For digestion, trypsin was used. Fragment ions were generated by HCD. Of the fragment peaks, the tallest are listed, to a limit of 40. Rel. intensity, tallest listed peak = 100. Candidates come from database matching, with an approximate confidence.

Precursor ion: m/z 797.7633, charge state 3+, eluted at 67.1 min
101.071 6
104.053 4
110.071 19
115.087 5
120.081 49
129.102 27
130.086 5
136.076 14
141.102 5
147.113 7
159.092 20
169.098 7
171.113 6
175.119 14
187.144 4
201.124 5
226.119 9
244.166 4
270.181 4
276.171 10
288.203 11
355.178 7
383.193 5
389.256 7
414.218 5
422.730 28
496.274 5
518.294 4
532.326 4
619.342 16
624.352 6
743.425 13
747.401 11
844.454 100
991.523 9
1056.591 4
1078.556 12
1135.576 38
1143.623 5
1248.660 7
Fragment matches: y7 (844.454), F immonium (120.081), y10 (1135.576), y7²⁺ (422.730), W immonium (159.092), y5 (619.342), y1 (175.119), b6 (743.425), y9 (1078.556), y6 (747.401), y2 (288.203), b2 (276.171), y8 (991.523), internal-PQ (226.119), b3 (389.256), internal-PAW (355.178), internal-PA (169.098), y11 (1248.660), Q immonium (101.071), internal-IG (171.113), b10 (1143.623), internal-PA-CO (141.102), y7-NH3²⁺ (414.218), y4 (518.294)
Candidate: FKLPAWPTTTIGSFPQTTEIR
Est. probability: 99%
Mods: none
Elemental formula: C112H171N27O31
Calculated monoisotopic mass: 2390.2634 Da
Cleavages seen: 13 of 20
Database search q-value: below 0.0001
Measured neutral mass: 2390.268 Da